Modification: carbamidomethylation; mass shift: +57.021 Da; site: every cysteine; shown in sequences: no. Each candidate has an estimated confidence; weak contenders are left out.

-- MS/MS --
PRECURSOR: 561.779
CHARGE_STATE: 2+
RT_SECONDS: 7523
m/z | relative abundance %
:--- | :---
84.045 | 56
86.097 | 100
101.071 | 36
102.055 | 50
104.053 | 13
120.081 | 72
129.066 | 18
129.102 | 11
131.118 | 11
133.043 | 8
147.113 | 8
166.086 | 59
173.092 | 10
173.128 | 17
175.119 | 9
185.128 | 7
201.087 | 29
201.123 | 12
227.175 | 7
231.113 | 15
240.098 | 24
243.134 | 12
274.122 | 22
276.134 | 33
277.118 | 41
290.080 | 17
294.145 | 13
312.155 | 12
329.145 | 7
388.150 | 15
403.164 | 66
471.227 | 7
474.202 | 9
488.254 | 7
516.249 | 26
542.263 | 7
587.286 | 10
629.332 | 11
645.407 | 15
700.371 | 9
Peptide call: LCELLAEQF
Reliability: 99%
Competing matches: none in contention
Mods: only the fixed ones
Theoretical neutral mass: 1121.5427 Da
Matched intensity: 77%
Backbone bonds with an ion: 7 of 8
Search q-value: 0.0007
Measured neutral mass: 1121.543 Da
Order not fixed by the main ion series: L1-C2
Fragment annotation:
- E-H2O immonium, 84.05
- L/I immonium, 86.10
- Q immonium, 101.07
- E immonium, 102.06
- F immonium, 120.08
- C(cam) immonium, 133.04
- y1, 166.09
- AE-CO internal, 173.09
- LA internal, 185.13
- AE internal, 201.09
- LL internal, 227.18
- EL internal, 243.13
- b2, 274.12
- y2-H2O, 276.13
- y2-NH3, 277.12
- CE internal, 290.08
- y2, 294.15
- AEQ internal, 329.15
- b3, 403.16
- a4, 488.25
- b4, 516.25
- b5, 629.33
- b6, 700.37

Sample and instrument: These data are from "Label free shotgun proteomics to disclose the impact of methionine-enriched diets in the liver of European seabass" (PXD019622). The sample originates from Dicentrarchus labrax. Sample conditions: material: liver; time: 85 days of feeding. enzyme=trypsin. MS instrument: Q Exactive.